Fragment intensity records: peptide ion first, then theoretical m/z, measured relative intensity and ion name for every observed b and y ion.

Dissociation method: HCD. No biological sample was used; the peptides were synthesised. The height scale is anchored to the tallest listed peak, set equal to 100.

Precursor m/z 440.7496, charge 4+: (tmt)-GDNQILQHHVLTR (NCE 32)
1003.580   1% y8 / 890.495   9% y7 / 870.488   1% b6 /
762.437   59% y6 / 757.404   6% b5 / 644.320   89% b4 /
625.378   100% y5 / 558.835   30% y9^2+ / 516.262   62% b3 /
502.293   95% y8^2+ / 488.319   54% y4 / 453.593   1% y11^3+ /
445.751   11% y7^2+ / 402.219   80% b2 / 389.251   36% y3 /
381.722   86% y6^2+ / 372.893   1% y9^3+ / 335.198   6% y8^3+ /
313.193   30% y5^2+ / 287.192   20% b1 / 276.167   12% y2 /
175.119   20% y1

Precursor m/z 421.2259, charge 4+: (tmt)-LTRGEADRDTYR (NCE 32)
564.820   2% b8^2+ / 554.257   37% y4 / 541.747   77% y9^2+ /
513.236   16% y8^2+ / 503.262   19% b11^3+ / 486.769   100% b7^2+ /
448.907   15% b10^3+ / 448.715   42% y7^2+ / 447.216   10% y11^3+ /
444.302   17% b2 / 439.230   53% y3 / 429.256   13% b6^2+ /
415.225   31% b9^3+ / 413.534   3% y10^3+ / 413.196   9% y6^2+ /
393.737   24% b5^2+ / 376.882   12% b8^3+ / 355.683   67% y5^2+ /
343.254   27% b1 / 338.182   26% y2 / 329.216   3% b4^2+ /
300.705   14% b3^2+ / 175.119   37% y1

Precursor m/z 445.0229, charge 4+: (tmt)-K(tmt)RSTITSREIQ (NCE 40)
1034.548   7% y9 / 947.516   9% y8 / 846.468   15% y7 /
733.384   76% y6 / 632.336   41% y5 / 616.890   41% b7^2+ /
573.374   20% b6^2+ / 545.304   17% y4 / 544.338   9% b10^3+ /
522.850   13% b5^2+ / 506.644   46% b9^3+ / 466.308   24% b4^2+ /
463.629   59% b8^3+ / 411.596   26% b7^3+ / 382.585   28% b6^3+ /
372.268   4% b2^2+ / 348.903   9% b5^3+ / 311.208   28% b4^3+ /
294.218   22% b1^2+ / 277.525   11% b3^3+ / 260.160   11% y2 /
248.515   39% b2^3+ / 147.076   100% y1